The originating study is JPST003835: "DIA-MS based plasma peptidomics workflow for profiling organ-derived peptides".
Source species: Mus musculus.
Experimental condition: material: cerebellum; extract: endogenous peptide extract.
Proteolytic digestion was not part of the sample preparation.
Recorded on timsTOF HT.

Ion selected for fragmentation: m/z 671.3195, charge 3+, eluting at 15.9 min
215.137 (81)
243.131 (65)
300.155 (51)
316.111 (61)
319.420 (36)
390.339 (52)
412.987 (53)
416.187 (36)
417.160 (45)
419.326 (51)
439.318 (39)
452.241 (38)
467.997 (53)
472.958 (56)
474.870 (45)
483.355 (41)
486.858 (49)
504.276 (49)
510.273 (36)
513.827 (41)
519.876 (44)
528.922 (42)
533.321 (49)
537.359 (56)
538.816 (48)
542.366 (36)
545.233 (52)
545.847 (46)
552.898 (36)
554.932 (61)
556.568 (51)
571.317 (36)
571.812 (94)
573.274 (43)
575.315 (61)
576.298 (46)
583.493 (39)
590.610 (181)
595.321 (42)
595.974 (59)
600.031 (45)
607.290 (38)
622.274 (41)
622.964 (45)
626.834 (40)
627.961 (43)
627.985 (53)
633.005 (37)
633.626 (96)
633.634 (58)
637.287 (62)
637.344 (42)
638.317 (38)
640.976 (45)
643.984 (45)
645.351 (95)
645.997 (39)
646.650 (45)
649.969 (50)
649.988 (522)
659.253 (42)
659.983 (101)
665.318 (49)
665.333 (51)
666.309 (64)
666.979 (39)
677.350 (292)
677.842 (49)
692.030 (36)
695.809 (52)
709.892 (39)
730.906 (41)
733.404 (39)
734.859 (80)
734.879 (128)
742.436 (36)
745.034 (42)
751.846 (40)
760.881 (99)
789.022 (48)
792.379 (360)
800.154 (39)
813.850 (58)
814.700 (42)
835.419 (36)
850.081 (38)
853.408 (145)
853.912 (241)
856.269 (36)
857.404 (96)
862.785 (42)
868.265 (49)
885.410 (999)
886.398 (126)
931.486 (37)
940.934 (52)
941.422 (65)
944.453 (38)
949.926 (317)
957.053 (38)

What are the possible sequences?
LEGEDDPDRSM[+15.9949]KLSFRT (99%)

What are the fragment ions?
- 215.137: a2+
- 243.131: b2+
- 300.155: b3+
- 316.111: internal EGE
- 510.273: y4+
- 571.317: y9++
- 590.610: y15+++
- 633.626: y16+++
- 645.351: y11-CH4SO++
- 649.988: prec-CH4SO+++
- 659.253: b6+
- 665.318: prec-H2O+++
- 677.350: y11++
- 734.859: y12++
- 751.846: b13++
- 792.379: y13++
- 853.408: y15-CH4SO++
- 853.912: y15-CH4SO++ iso1
- 885.410: y15++
- 940.934: y16-H2O++
- 941.422: y16-NH3++
- 949.926: y16++